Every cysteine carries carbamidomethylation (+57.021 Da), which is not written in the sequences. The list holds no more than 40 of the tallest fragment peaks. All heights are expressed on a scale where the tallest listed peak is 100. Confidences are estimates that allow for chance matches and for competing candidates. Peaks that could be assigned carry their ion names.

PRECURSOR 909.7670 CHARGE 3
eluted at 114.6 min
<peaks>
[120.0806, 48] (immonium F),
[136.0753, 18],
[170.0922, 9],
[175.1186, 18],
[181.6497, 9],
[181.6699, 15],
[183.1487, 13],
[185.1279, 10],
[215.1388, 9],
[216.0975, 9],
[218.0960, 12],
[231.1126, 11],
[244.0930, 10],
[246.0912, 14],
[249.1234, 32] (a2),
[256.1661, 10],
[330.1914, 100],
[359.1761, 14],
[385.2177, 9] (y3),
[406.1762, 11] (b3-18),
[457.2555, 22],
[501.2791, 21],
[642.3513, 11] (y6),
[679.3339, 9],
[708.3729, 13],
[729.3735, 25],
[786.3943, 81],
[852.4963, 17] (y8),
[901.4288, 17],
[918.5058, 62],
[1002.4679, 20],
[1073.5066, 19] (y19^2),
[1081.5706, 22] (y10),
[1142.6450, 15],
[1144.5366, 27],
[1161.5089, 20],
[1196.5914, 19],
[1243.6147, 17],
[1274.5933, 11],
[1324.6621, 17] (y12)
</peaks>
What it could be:
1. EFFGTSQLSQFMDQN[Deamidated]NPLSGLTHK: doubtful
2. EFFGTSQLSQFMDQNN[Deamidated]PLSGLTHK: doubtful
3. EFFGTSELSQFMDQNNPLSGLTHK: doubtful
4. EFFGTSQLSEFMDQNNPLSGLTHK: doubtful
Measured neutral mass: 2726.279 Da

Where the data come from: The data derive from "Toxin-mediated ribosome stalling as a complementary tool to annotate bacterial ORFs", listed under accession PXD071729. Sample source (organism): Mycobacterium tuberculosis H37Rv. Cleaved with trypsin. Acquired on Orbitrap Eclipse.